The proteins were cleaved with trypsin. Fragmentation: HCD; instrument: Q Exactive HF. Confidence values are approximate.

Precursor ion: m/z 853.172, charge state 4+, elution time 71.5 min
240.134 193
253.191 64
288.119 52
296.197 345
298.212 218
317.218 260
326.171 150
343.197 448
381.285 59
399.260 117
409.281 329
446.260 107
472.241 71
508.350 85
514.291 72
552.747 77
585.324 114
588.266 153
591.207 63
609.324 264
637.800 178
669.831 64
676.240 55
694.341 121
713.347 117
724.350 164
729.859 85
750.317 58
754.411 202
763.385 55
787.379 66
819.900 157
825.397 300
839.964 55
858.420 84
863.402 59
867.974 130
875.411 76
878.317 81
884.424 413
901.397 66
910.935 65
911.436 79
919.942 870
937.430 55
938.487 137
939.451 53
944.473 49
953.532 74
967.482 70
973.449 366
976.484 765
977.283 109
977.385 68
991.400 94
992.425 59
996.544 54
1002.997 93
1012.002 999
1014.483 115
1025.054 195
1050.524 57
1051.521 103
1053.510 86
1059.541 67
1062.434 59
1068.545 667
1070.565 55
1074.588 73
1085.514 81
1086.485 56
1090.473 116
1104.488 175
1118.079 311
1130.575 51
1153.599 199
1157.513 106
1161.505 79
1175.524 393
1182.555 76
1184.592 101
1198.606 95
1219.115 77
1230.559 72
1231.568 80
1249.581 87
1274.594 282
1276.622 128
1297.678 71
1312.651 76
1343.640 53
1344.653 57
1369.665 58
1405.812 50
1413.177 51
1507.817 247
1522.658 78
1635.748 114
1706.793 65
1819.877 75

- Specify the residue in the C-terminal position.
  That is lysine (K).

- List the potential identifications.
  ALITDASDADMAVLALAENVSREDLTDYEIGK
Confidence: high

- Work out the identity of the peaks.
  internal TDA	288.12
b(3)	298.21
y(3)	317.22
b(4)	399.26
y(4)	446.26
b(5)	514.29
b(6)	585.32
y(5)	609.32
y(11)^2+	669.83
y(12)^2+	713.35
y(6)	724.35
b(8)	787.38
y(14)^2+	819.90
y(7)	825.40
b(9)	858.42
y(15)-H2O^2+	875.41
y(15)^2+	884.42
y(16)-H2O^2+	910.94
y(16)-NH3^2+	911.44
y(16)^2+	919.94
y(8)	938.49
y(17)-H2O^2+	967.48
b(10)	973.45
y(17)^2+	976.48
y(18)-H2O^2+	1003.00
y(18)^2+	1012.00
y(9)	1053.51
y(19)-H2O^2+	1059.54
y(19)^2+	1068.55
b(11)-H2O	1086.49
b(11)	1104.49
y(20)^2+	1118.08
y(21)^2+	1153.60
b(12)-H2O	1157.51
b(12)	1175.52
y(10)	1182.56
y(22)^2+	1219.12
b(13)	1274.59
y(23)^2+	1276.62
y(25)^2+	1369.67
y(26)^2+	1413.18